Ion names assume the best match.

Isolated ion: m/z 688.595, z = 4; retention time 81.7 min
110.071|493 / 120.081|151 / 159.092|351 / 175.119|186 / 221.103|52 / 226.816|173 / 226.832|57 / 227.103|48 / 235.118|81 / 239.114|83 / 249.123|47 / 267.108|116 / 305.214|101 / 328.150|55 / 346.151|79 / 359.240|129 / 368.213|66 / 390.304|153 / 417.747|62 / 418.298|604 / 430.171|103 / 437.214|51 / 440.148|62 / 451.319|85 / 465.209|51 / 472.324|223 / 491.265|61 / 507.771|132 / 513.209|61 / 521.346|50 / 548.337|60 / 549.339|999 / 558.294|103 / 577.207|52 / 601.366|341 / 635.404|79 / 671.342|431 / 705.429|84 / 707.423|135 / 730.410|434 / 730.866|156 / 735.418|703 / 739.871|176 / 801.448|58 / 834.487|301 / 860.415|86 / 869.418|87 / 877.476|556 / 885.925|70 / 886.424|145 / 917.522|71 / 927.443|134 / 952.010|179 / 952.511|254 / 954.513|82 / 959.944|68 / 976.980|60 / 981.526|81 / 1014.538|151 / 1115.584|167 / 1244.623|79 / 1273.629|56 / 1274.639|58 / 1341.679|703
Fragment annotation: 110.071: immonium H | 120.081: immonium F | 159.092: immonium W | 175.119: y_1 | 221.103: TH-H2O internal | 227.103: PE internal | 235.118: HP internal | 239.114: TH internal | 267.108: EH internal | 305.214: intact tag | 328.150: PET internal | 359.240: y_3 | 390.304: a_1 | 418.298: b_1 | 430.171: YEH internal | 440.148: M(+15.99)YE internal | 465.209: HPET internal | 472.324: y_4 | 507.771: y_8++ | 521.346: a_2 | 549.339: b_2 | 558.294: y_9++ | 577.207: M(+15.99)YEH internal | 601.366: y_5 | 671.342: y_11++ | 707.423: a_3 | 730.410: y_6 | 730.866: y_12-H2O++ | 735.418: b_3 | 739.871: y_12++ | 834.487: b_4 | 860.415: b_11-H2O++ | 869.418: b_11++ | 877.476: y_7 | 885.925: y_14++ | 886.424: y_14++ iso1 | 917.522: b_5-CH4SO | 981.526: b_5 | 1014.538: y_8 | 1115.584: y_9 | 1244.623: y_10 | 1273.629: b_7 | 1274.639: b_7 iso1 | 1341.679: y_11
Possible identities: {"(+304.21)-IMWVM(+15.99)YEHPETHFEELALR": "99%"}
PTMs: a TMTpro tag on the N-terminus and oxidation on M5
Elemental formula: C120[13C]7H188N28[15N]2O34S2
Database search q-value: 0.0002
Neutral mass: 2750.351 Da
Order taken from the database: Y6-E7, A17-L18

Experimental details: Cleaved with trypsin. Tandem mass spectra were obtained on Orbitrap Fusion Lumos.